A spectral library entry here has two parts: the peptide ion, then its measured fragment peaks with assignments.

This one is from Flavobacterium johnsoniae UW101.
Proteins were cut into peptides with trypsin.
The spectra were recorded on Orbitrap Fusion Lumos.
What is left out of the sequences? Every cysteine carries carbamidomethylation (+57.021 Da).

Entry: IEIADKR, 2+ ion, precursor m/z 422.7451
101.1064 2 [immonium K]
109.1921 2
110.0704 5
112.5960 2
116.0659 2
116.0695 18
119.9227 2
129.1011 30
130.0851 7
136.0749 3
147.1117 8
148.8651 2
152.2008 2
156.7972 2
158.0915 3 [y1-NH3]
160.0716 2
170.1164 4
175.1178 32 [y1]
183.1117 17
187.1429 3
197.1630 2
199.1792 24
212.1388 2
215.1261 4
215.1377 64 [a2]
227.1743 5
232.1392 3
241.0802 4
241.6539 2
243.1325 11 [b2]
244.1707 3
259.0908 5
286.1861 5 [y2-NH3]
300.6571 3
301.1576 3
303.2131 9 [y2]
330.1275 4
357.1991 15 [y6-H2O++]
358.1581 4
359.7120 3
360.2333 5
364.2064 20
369.7936 2
373.2114 7
374.1723 11
416.2954 8
470.3059 3
473.2402 11
482.2120 6
487.3333 34
489.2757 11 [y4]
502.2679 2
508.2757 3
585.3346 5 [y5-NH3]
601.3356 3
602.3591 100 [y5]
611.2980 3
618.3176 33
621.3585 5
715.4102 4
718.4131 20
731.4011 10 [y6]
745.4169 46
799.4712 3
Confidence: 0.95

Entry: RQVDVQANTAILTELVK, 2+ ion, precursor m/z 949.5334
175.1182 11
197.1277 11
199.5534 8
200.1380 21 [int. QV-CO]
213.0868 8 [int. TE-H2O]
228.1332 30 [int. QV]
231.0966 11 [int. TE]
244.1649 9
246.1805 31 [y2]
284.1701 12
300.1544 14
320.9829 8
334.1046 9
341.2168 10
344.1807 12 [int. LTE]
358.6129 9
359.2649 20 [y3]
363.6979 9
372.5470 9
429.5192 9
482.2311 10 [b4-NH3]
484.7468 13
489.2469 8
493.4508 8
497.7546 57 [b9-H2O++]
499.2601 52 [b4]
506.7600 47 [b9++]
519.7687 9
521.9679 8
533.2743 55 [b10-H2O++]
542.2797 26 [b10++]
589.8124 10 [b11-H2O++]
598.8186 13 [b11++]
599.3292 14
619.4755 8
655.3625 10 [b12++]
692.2051 9
698.2822 8
702.4313 9 [y6]
705.8810 10 [b13++]
726.3851 21 [b6]
786.3632 10
797.4235 20 [b7]
910.5386 9
911.4627 15 [b8]
917.4782 14
941.5150 11
1012.5121 13 [b9]
1055.5544 17 [a10]
1083.5487 100 [b10]
1105.1313 9
1152.6505 11
1168.6365 32 [a11]
1196.6316 55 [b11]
1281.7017 16
1282.7220 14 [y12-H2O]
1309.7096 12 [b12]
1382.7520 14
1497.7988 10 [y14-NH3]
1511.8016 22 [a14]
1539.8029 32 [b14]
1652.8746 13 [b15]
1781.0109 9
1827.4635 9
Confidence: 0.99

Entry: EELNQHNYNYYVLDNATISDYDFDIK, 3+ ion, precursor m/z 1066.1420
158.1164 17
175.1430 26
187.1429 29 [int. TI-CO]
201.1223 29 [int. IS]
215.1375 20 [int. TI]
231.0964 20 [a2]
241.0811 16 [b2-H2O]
247.1431 14
259.0917 28 [b2]
260.1953 53 [y2]
274.2109 25
279.0955 19 [int. DY]
299.1360 15
301.1126 20 [int. DNA]
334.1749 14
375.2215 26 [y3]
378.1280 26 [int. DFD]
384.1485 18
414.1963 25 [int. LDNA]
441.1752 16 [int. YNY]
469.2396 14
481.1519 31 [int. SDYD]
497.2330 18
522.2902 76 [y4]
529.2125 17 [int. HNYN]
541.1909 26 [int. DYDF]
555.2201 16 [int. NYNY]
566.3142 15
637.3158 31 [y5]
644.2719 19 [b10-H2O++]
644.7642 18 [b10-NH3++]
653.2751 47 [b10++]
656.2133 17
743.2479 39
751.3372 23 [b6]
768.9290 15
800.3770 52 [y6]
847.3596 26 [b7-H2O]
856.3249 16
865.3719 24 [b7]
866.3801 27 [b7 13C]
867.4778 15
915.4072 20 [y7]
934.3699 17
941.4653 22
1002.4348 100 [y8]
1010.4317 30 [b8-H2O]
1028.4348 32 [b8]
1115.5206 47 [y9]
1124.4680 41 [b9-H2O]
1125.4603 42 [b9-NH3]
1142.4778 63 [b9]
1216.5618 38 [y10]
1261.5382 17
1263.6162 14
1277.5571 21
1287.5345 21 [b10-H2O]
1288.5276 39 [b10-NH3]
1305.5414 64 [b10]
1425.6898 17
1451.5753 27 [b11-NH3]
1468.6027 40 [b11]
1567.6858 16 [b12]
1631.7507 17
Confidence: 0.99

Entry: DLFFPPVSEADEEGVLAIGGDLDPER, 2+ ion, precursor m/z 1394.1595
163.8895 2
169.1327 3
175.1177 12 [y1]
178.2203 4
201.1218 12 [a2]
212.1384 2
213.0856 3 [int. DP]
217.1320 2
227.1017 3 [int. PE]
227.6416 3
229.1054 3
229.1169 28 [b2]
266.1842 3
267.1480 3 [int. FF-CO]
291.9328 2
294.1793 15 [int. PPV]
295.1441 3 [int. FF]
326.1686 3 [int. LDP]
331.1631 6
363.2007 4
376.1848 16 [b3]
381.2110 8 [int. PPVS]
384.1857 7 [y3-NH3]
401.2120 100 [y3]
482.2569 5
492.2437 4
510.2527 6 [int. PPVSE]
563.6276 3
581.2896 7 [int. PPVSEA]
629.3211 11 [y5]
685.8007 2
696.3165 16
702.1326 2
801.3733 3 [y7]
817.3176 2
825.3621 6
858.3892 31 [y8]
925.8526 2
954.3985 5
971.4745 11 [y9]
1042.5104 18 [y10]
1082.4945 4
1083.4924 4
1110.4875 8
1124.0300 3 [y22-H2O++]
1124.5276 6 [y22-NH3++]
1133.0399 28 [y22++]
1155.5941 20 [y11]
1184.6289 2
1223.5725 5
1254.6664 5 [y12]
1311.6770 12 [y13]
1411.7225 3
1440.7234 5 [y14]
1569.7670 8 [y15]
1684.7828 5 [y16]
1755.8312 4 [y17]
1756.8445 7 [y17 13C]
1776.5594 3
1864.8546 4
1971.9014 7 [y19]
Confidence: 0.99

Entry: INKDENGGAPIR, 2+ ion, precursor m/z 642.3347
129.1010 53
147.1116 8
173.0908 6
175.1174 14 [y1]
183.1112 5
204.1331 6
209.0908 8
211.1060 7 [b2-NH3]
216.0963 4
226.1170 23 [int. GAP]
228.1327 13 [b2]
243.1437 14 [int. NK]
244.1275 7 [int. KD]
288.1187 6
331.1957 6
368.2262 10 [y3-NH3]
369.1368 4
385.2536 17 [y3]
389.2007 14
395.1935 5
445.7422 5
454.2273 6 [b4-NH3]
456.2890 5 [y4]
471.2534 6 [b4]
482.2200 4
513.3111 11 [y5]
515.2808 8
519.2591 9
520.7598 6
528.7717 54 [y10++]
533.7634 5
569.2673 4
570.2865 5
570.3319 31 [y6]
577.2815 11 [y11-NH3++]
582.7726 5
585.7928 33 [y11++]
591.2778 13
601.8344 5
610.3297 4
610.8364 48
624.8124 5
625.3182 5
626.8893 5
633.8239 23 [precursor-NH3++]
640.3382 8
667.3476 4 [y7-NH3]
668.2834 5
684.3738 41 [y7]
769.3314 14
777.3922 9
795.4075 7 [y8-H2O]
796.3988 6
813.4155 54 [y8]
862.4839 11
868.3944 6
890.4862 6
911.4186 8 [y9-NH3]
916.0726 4
928.4412 100 [y9]
983.5112 5
1056.5341 41 [y10]
1170.5762 8 [y11]
1181.5619 5
Confidence: 0.99